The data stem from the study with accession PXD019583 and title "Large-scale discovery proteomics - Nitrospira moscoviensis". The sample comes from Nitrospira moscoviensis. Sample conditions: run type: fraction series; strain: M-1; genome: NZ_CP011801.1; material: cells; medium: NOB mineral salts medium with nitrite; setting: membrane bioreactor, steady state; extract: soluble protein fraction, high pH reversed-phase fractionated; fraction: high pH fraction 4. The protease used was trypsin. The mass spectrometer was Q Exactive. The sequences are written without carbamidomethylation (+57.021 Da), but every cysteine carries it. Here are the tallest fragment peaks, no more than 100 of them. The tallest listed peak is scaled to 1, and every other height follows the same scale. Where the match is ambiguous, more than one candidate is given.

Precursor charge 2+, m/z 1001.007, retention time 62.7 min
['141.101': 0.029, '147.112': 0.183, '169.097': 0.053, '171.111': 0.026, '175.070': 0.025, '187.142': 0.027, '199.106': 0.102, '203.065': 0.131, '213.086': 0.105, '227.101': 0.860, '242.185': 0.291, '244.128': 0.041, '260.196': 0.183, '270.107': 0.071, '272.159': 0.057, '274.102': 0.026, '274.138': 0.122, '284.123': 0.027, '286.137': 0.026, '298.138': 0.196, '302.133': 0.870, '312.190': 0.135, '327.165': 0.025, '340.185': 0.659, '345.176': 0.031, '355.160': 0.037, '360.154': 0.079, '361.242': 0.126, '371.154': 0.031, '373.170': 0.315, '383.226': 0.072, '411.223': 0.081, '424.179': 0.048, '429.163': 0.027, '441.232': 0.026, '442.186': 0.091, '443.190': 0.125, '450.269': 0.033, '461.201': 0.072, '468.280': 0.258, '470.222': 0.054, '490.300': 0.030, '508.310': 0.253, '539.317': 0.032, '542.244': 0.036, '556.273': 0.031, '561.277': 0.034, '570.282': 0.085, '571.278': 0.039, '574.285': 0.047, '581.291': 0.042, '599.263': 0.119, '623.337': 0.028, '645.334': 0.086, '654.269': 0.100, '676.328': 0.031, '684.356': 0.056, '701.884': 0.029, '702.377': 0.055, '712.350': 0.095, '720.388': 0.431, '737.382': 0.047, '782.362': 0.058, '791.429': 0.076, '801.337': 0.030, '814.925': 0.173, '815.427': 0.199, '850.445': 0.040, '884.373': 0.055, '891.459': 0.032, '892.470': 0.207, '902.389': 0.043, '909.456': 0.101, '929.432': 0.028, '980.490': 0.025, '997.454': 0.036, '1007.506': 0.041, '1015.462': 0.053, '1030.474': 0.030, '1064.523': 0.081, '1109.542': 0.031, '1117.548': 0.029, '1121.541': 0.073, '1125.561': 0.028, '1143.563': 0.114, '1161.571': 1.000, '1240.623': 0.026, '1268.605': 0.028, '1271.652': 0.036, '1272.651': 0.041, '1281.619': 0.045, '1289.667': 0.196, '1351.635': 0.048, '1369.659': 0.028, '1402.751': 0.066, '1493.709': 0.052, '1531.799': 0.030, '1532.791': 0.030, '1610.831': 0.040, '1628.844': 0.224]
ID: SDVAPEIKPGDTAPDFTLK (near certain)
Modified residues: none
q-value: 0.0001
Organism: Nitrospira moscoviensis
Neutral mass: 1999.999 Da
Ion assignments:
m/z 141.101: AP-CO internal
m/z 147.112: y(1)
m/z 169.097: AP internal
m/z 171.111: VA internal
m/z 175.070: a(2)
m/z 199.106: PE-CO internal
m/z 203.065: b(2)
m/z 213.086: PD internal
m/z 227.101: PE internal
m/z 242.185: y(2)-H2O
m/z 260.196: y(2)
m/z 270.107: PGD internal
m/z 274.102: GDT internal
m/z 274.138: a(3)
m/z 284.123: b(3)-H2O
m/z 286.137: DVA internal
m/z 298.138: APE internal
m/z 302.133: b(3)
m/z 340.185: PEI internal
m/z 345.176: a(4)
m/z 355.160: b(4)-H2O
m/z 360.154: PDF internal
m/z 361.242: y(3)
m/z 371.154: PGDT internal
m/z 373.170: b(4)
m/z 411.223: APEI internal
m/z 461.201: PDFT internal
m/z 468.280: PEIK internal
m/z 470.222: b(5)
m/z 490.300: y(4)-H2O
m/z 508.310: y(4)
m/z 574.285: PDFTL internal
m/z 581.291: y(11) 2+
m/z 599.263: b(6)
m/z 623.337: y(5)
m/z 645.334: y(12) 2+
m/z 684.356: a(7)
m/z 701.884: y(13) 2+
m/z 702.377: y(6)-H2O
m/z 712.350: b(7)
m/z 720.388: y(6)
m/z 791.429: y(7)
m/z 814.925: y(15) 2+
m/z 815.427: y(15) 2+ 13C
m/z 850.445: y(16) 2+
m/z 891.459: y(17)-NH3 2+
m/z 892.470: y(8)
m/z 1007.506: y(9)
m/z 1064.523: y(10)
m/z 1109.542: b(11)
m/z 1143.563: y(11)-H2O
m/z 1161.571: y(11)
m/z 1271.652: y(12)-H2O
m/z 1272.651: y(12)-NH3
m/z 1281.619: b(13)
m/z 1289.667: y(12)
m/z 1402.751: y(13)
m/z 1493.709: b(15)
m/z 1531.799: y(14)
m/z 1532.791: y(14) 13C
m/z 1610.831: y(15)-H2O
m/z 1628.844: y(15)